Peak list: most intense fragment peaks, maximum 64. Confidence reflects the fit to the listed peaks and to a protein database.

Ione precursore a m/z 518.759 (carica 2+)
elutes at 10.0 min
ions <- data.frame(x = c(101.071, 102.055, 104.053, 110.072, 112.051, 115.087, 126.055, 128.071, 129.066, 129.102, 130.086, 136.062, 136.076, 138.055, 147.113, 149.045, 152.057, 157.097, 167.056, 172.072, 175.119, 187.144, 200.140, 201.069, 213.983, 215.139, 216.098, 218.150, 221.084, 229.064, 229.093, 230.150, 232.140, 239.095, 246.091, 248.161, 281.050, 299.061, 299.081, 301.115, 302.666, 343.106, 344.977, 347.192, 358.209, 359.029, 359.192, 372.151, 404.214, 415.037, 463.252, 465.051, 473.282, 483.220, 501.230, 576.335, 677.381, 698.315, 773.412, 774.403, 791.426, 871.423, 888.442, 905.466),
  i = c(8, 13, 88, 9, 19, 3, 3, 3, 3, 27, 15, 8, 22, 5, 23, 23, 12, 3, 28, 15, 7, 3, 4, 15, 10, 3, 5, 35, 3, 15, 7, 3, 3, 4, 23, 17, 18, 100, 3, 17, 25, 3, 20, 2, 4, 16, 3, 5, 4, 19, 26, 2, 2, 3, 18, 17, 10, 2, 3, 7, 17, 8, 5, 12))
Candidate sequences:
  MNNTLSQTK 99%
Share of listed intensity explained: 38%
Cleavages seen: 7 of 8
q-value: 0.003
Neutral mass: 1035.503 Da
Stretches of unproven order: S6-Q7
Annotation: Imm-Q 101.071; Imm-M 104.053; y1-H2O 129.102; y1-NH3 130.086; y1 147.113; b2-NH3 229.064; y2-H2O 230.150; b2 246.091; y2 248.161; b3-NH3 343.106; y3-H2O 358.209; y3-NH3 359.192; y4 463.252; y5 576.335; y6 677.381; y7-H2O 773.412; y7-NH3 774.403; y7 791.426; y8-NH3 888.442; y8 905.466

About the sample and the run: Experimental condition: organism: mouse gut metagenome; material: faeces. Digested with trypsin. Run on Q Exactive HF, fragmented with HCD.